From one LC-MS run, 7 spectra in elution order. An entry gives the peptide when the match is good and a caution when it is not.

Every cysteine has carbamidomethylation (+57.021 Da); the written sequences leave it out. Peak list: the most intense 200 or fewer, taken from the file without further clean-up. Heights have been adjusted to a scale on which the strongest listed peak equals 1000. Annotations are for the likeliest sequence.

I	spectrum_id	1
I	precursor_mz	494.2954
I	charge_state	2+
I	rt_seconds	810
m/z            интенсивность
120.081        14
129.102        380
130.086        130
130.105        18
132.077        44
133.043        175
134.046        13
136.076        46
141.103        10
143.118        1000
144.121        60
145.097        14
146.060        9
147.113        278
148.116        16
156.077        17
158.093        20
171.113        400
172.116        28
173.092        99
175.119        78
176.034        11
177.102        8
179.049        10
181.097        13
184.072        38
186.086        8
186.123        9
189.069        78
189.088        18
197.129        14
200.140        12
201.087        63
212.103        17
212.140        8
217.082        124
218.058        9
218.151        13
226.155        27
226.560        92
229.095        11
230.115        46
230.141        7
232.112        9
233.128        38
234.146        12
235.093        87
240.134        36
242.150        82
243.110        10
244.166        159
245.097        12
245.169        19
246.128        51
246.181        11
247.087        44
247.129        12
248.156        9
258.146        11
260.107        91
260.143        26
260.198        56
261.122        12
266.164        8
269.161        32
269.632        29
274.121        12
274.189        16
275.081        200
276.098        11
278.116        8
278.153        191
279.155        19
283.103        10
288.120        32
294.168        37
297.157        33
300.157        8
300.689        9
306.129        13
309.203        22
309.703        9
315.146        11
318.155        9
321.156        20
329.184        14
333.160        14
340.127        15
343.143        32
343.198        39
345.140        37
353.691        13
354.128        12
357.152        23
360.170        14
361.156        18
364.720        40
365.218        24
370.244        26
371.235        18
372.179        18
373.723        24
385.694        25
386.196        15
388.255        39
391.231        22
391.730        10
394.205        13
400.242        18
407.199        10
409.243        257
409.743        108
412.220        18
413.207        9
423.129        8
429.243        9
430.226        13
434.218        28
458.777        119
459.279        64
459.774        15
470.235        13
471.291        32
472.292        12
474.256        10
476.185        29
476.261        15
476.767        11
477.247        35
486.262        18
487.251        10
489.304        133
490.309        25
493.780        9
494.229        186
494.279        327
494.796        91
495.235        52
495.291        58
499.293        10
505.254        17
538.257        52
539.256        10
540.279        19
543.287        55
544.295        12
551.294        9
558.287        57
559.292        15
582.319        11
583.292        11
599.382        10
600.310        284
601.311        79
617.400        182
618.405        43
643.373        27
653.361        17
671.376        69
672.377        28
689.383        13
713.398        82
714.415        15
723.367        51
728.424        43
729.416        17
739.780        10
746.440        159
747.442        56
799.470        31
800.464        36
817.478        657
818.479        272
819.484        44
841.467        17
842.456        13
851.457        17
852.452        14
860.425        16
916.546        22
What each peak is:
y(1) +K	147.11
y(2) +L	260.20
y(3) +Q	388.26
y(4) +T	489.30
y(5) +K	617.40
y(5)++	309.20
y(6) +E	746.44
y(6)++	373.72
y(7) +A	817.48
y(7)++	409.24
y(8) +V	916.55
y(8)++	458.78
b(2) +AV	171.11
b(3) +A	242.15
b(5) +EK	499.29
y(1)-H2O	129.10
y(1)-NH3	130.09
y(3)-H2O	370.24
y(4)-H2O	471.29
y(5)-H2O	599.38
y(5)-NH3++	300.69
y(6)-H2O	728.42
y(6)-NH3	729.42
y(6)-H2O++	364.72
y(7)-H2O	799.47
y(7)-H2O++	400.24
a(2)	143.12
internal-AE-CO	173.09
internal-AE	201.09
internal-TQ-H2O	212.10
internal-TQ	230.12
internal-EK-H2O	240.13
internal-EK	258.15
internal-VAE	300.16
internal-AEK	329.18
internal-TQL	343.20
internal-AEKT	430.23
internal-EKTQ	487.25
y(1)-H2O iso1	130.11
a(2) iso1	144.12
y(1) iso1	148.12
b(2) iso1	172.12
y(5)++ iso1	309.70
y(6)-H2O++ iso1	365.22
y(7)++ iso1	409.74
y(8)++ iso1	459.28
y(4)-H2O iso1	472.29
y(4) iso1	490.31
y(5) iso1	618.41
y(6) iso1	747.44
y(7) iso1	818.48
y(7) iso2	819.48
Peptide: AVAEKTQLK (confident)
Modified residues: none; Calculated monoisotopic mass: 986.5760 Da; Protein: HU family DNA-binding protein (CBS1_08035, A0ABX5QTF4); Location: 9-17; Stretches of unproven order: none

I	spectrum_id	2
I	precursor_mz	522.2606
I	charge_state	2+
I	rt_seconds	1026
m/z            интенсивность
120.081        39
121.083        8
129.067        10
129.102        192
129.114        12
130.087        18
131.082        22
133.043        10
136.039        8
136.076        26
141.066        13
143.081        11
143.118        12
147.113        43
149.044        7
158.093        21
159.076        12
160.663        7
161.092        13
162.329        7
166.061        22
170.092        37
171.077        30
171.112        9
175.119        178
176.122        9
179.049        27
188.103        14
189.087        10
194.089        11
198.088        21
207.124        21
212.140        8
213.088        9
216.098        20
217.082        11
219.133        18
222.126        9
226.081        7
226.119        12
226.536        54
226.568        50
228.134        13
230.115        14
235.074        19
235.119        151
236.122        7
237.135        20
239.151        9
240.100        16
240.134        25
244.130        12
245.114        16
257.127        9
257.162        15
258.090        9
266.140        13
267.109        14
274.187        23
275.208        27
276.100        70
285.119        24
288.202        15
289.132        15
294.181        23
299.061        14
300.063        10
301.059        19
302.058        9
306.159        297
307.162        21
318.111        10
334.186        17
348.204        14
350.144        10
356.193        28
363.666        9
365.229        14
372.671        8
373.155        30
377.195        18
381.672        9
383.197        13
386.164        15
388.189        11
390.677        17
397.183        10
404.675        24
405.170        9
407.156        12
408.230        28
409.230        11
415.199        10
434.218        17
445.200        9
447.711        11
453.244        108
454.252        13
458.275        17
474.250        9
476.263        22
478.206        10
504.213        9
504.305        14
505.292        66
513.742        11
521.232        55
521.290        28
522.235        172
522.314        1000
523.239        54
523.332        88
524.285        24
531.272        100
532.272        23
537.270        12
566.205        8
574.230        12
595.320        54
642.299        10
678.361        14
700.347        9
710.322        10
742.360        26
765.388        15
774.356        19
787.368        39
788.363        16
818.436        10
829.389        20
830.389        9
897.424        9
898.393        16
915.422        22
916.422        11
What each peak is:
y(1) +K	147.11
y(2) +F	294.18
y(3) +N	408.23
y(4) +E	537.27
y(6) +SY	787.37
y(7) +Q	915.42
b(2) +KQ	257.16
b(7)	897.42
y(1)-H2O	129.10
y(1)-NH3	130.09
y(7)-NH3	898.39
b(2)-H2O	239.15
b(2)-NH3	240.13
prec-NH3++	513.74
immonium F	120.08
immonium Y	136.08
immonium F iso1	121.08
y(3) iso1	409.23
y(7) iso1	916.42
Peptide: KQSYENFK (probable)
Modified residues: none; Calculated monoisotopic mass: 1042.5084 Da; Protein: Uncharacterized protein (CBS1_04960, A0ABX5QRW9); Location: 422-429; Stretches of unproven order: S3-Y4

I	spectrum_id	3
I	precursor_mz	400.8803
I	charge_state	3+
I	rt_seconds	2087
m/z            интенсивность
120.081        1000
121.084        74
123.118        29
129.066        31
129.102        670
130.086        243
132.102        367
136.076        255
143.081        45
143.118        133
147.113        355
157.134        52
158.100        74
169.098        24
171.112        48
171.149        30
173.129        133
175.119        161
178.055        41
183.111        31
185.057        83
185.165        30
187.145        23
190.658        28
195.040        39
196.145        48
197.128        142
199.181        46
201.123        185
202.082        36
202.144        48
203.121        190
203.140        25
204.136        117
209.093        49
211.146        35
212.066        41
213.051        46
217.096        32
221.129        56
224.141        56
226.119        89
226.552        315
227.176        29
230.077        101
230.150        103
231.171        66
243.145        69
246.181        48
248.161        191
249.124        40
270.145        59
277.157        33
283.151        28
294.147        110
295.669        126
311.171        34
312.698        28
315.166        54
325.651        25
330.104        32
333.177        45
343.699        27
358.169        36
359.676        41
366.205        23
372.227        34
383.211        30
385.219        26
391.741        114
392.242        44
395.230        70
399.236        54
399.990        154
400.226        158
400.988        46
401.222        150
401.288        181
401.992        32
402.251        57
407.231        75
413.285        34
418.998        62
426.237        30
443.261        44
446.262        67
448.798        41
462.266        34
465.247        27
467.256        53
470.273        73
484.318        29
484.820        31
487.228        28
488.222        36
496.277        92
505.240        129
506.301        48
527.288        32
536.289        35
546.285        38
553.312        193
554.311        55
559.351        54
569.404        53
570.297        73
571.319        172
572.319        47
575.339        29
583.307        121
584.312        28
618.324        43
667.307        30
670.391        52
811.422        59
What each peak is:
y(1) +K	147.11
y(2) +T	248.16
y(3) +F	395.23
y(4) +T	496.28
y(5) +S	583.31
y(7) +DI	811.42
y(9)++ +NK	527.29
b(4)	505.24
b(5) +I	618.32
y(1)-H2O	129.10
y(1)-NH3	130.09
y(2)-H2O	230.15
y(5)-H2O++	283.15
b(4)-H2O	487.23
immonium F	120.08
immonium F iso1	121.08
y(5) iso1	584.31
Peptide: FNKDISTFTK (confident)
Modified residues: none; Calculated monoisotopic mass: 1199.6186 Da; Protein: Uncharacterized protein (CBS1_10205, A0ABX5QUC8); Location: 150-159; Stretches of unproven order: N2-K3

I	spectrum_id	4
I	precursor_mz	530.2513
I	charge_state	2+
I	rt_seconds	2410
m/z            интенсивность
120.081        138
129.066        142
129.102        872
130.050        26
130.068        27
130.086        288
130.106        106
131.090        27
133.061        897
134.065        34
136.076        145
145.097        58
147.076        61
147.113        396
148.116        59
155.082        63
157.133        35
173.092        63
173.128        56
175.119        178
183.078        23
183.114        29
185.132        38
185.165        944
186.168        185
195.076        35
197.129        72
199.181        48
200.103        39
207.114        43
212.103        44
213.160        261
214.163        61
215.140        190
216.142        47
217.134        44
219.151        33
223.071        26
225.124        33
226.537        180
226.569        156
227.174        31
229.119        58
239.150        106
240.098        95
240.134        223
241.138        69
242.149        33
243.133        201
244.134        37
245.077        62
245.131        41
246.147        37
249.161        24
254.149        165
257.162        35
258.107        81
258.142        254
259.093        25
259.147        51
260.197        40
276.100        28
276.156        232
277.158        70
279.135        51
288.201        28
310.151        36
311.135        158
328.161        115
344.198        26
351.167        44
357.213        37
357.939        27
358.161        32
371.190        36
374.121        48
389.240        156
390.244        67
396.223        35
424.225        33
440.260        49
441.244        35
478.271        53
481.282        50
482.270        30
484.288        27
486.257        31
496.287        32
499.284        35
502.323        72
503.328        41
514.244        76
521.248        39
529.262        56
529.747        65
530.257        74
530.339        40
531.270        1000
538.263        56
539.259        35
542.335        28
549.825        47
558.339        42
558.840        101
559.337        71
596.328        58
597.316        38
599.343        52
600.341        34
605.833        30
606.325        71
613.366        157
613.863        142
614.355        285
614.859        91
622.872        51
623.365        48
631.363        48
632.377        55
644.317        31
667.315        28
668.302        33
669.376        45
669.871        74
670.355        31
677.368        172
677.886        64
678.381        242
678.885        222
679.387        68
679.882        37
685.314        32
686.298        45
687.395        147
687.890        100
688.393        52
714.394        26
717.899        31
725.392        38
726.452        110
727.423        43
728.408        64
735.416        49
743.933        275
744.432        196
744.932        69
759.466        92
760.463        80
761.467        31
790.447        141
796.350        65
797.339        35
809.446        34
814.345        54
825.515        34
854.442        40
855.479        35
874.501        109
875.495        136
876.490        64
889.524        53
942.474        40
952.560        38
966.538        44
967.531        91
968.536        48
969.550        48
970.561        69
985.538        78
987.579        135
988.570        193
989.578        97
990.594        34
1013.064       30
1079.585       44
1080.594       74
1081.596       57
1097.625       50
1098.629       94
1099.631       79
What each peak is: nothing assigned
Peptide: unidentified

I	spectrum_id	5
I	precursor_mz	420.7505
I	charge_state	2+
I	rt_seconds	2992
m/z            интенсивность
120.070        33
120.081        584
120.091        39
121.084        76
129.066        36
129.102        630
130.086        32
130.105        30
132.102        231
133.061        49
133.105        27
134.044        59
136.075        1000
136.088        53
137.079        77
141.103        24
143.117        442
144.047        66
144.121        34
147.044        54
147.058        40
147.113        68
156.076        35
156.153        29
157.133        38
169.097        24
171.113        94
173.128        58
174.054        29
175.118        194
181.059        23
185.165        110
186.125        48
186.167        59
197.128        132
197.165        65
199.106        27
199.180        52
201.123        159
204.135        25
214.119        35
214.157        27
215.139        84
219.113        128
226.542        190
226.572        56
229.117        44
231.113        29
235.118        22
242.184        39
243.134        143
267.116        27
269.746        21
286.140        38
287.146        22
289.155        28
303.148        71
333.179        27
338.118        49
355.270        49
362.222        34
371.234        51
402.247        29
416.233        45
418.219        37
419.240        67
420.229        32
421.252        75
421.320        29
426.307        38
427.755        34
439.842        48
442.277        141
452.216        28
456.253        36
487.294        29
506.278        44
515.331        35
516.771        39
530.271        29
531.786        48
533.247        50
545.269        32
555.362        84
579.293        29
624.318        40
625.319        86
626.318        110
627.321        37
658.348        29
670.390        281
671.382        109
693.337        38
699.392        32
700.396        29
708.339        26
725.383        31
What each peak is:
y(2) +PV	215.14
y(4) +AR	442.28
y(5) +I	555.36
y(6) +D	670.39
b(2) +GL	171.11
b(3) +D	286.14
y(2)-H2O	197.13
a(2)	143.12
a(2) iso1	144.12
Peptide: GLDIARPV (likely)

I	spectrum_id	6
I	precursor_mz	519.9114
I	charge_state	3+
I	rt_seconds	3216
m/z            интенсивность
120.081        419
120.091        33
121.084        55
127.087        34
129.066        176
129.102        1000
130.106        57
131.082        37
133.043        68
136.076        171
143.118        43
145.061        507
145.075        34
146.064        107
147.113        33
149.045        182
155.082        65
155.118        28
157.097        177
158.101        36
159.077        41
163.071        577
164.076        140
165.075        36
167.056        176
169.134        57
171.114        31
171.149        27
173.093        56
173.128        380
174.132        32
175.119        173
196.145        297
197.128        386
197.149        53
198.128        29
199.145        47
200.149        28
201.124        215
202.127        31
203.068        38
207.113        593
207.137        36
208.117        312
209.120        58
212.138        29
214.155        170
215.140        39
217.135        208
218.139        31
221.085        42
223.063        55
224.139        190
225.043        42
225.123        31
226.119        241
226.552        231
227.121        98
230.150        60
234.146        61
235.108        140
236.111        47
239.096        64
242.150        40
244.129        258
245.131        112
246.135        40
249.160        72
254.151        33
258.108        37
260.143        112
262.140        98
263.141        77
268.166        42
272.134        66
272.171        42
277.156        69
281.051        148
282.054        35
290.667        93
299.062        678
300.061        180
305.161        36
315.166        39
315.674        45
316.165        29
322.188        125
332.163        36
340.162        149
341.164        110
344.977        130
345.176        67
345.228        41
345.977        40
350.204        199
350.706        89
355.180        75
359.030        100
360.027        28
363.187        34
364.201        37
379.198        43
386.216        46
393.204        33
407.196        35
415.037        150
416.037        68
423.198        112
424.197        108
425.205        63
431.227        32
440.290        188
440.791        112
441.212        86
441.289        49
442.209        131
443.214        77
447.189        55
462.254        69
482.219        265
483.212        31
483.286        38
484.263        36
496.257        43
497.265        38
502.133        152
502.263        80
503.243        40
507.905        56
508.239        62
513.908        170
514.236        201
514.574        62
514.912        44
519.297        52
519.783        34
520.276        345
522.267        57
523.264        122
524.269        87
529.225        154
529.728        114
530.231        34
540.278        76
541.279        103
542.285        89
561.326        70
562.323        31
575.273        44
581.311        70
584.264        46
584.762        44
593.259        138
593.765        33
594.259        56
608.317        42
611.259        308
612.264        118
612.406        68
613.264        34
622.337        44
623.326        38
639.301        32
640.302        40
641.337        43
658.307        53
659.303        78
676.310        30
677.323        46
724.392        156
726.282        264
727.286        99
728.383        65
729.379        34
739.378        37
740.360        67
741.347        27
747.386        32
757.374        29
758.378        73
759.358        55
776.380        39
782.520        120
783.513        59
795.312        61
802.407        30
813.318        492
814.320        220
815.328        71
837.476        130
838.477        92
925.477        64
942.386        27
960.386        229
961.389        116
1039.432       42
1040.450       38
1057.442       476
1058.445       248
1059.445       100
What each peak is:
y(1) +R	175.12
y(2) +F	322.19
y(3) +C	482.22
y(4) +E	611.26
y(5) +D	726.28
y(6) +S	813.32
y(7) +F	960.39
y(8) +P	1057.44
y(8)++	529.23
b(2) +QI	242.15
y(2)-NH3	305.16
y(6)-H2O	795.31
y(7)-H2O	942.39
y(8)-H2O	1039.43
y(9)-H2O++	584.26
b(2)-H2O	224.14
b(2)-NH3	225.12
b(3)-H2O	355.18
b(4)-NH3	484.26
b(5)-NH3	581.31
b(5)-H2O++	290.67
b(6)-NH3	728.38
b(6)-H2O++	364.20
a(2)	214.16
prec-H2O+++	513.91
prec-NH3+++	514.24
internal-PFS	332.16
internal-PFSD	447.19
immonium F	120.08
immonium C(cam)	133.04
immonium F iso1	121.08
prec-NH3+++ iso1	514.57
prec-NH3+++ iso2	514.91
y(8)++ iso1	529.73
y(8)++ iso2	530.23
y(9)-H2O++ iso1	584.76
y(4) iso1	612.26
y(4) iso2	613.26
y(5) iso1	727.29
y(6) iso1	814.32
y(6) iso2	815.33
y(7) iso1	961.39
y(8) iso1	1058.45
y(8) iso2	1059.45
Peptide: QIMKPFSDECFR (confident)
Modified residues: only the fixed ones; Calculated monoisotopic mass: 1556.7116 Da; Protein: M42 family peptidase (CBS1_04255, A0ABX5QRF8); Location: 36-47; Stretches of unproven order: Q1-I2, M3-K4

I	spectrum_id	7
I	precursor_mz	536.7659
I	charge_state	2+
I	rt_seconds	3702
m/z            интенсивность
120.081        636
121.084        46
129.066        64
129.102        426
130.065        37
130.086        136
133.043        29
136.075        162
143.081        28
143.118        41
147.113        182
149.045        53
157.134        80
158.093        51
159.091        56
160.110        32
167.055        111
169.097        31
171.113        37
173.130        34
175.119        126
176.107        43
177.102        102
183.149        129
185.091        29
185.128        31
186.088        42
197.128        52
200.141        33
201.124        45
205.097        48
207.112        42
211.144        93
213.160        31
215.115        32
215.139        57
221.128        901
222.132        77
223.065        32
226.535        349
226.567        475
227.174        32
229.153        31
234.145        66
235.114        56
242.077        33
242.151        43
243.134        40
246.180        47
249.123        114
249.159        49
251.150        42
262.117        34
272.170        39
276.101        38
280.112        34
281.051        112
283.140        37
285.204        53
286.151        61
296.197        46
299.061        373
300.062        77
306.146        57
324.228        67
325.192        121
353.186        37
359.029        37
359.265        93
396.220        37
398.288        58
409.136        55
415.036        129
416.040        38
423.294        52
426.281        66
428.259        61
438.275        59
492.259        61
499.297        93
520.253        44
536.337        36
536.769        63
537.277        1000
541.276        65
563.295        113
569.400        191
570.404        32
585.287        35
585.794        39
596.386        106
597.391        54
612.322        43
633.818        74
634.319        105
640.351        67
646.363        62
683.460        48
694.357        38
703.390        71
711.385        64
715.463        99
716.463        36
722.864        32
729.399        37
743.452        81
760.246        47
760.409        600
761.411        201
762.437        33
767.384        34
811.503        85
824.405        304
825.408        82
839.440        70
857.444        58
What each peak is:
y(1) +R	175.12
y(4) +GLM(+15.99)	492.26
y(5) +A	563.30
y(7) +GF	767.38
y(8) +G	824.41
b(2) +TF	249.12
b(3) +G	306.15
y(1)-NH3	158.09
y(4)-CH4SO	428.26
y(5)-CH4SO	499.30
y(6)-CH4SO	646.36
y(7)-CH4SO	703.39
y(8)-CH4SO	760.41
a(2)	221.13
prec++	536.77
internal-AGL	242.15
internal-FGG	262.12
immonium F	120.08
immonium F iso1	121.08
a(2) iso1	222.13
y(8)-CH4SO iso1	761.41
y(8) iso1	825.41
Peptide: TFGGFAGLM(+15.99)R (possible)

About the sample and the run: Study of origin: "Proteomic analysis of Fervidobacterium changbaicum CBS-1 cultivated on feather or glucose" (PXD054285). The sample originates from Fervidobacterium changbaicum. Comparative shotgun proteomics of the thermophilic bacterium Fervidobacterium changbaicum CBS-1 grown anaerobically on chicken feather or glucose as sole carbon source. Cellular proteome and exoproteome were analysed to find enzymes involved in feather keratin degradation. Sample details: strain: CBS-1; genome: CP026721. Proteolysis: trypsin. The instrument was Orbitrap Exploris 480.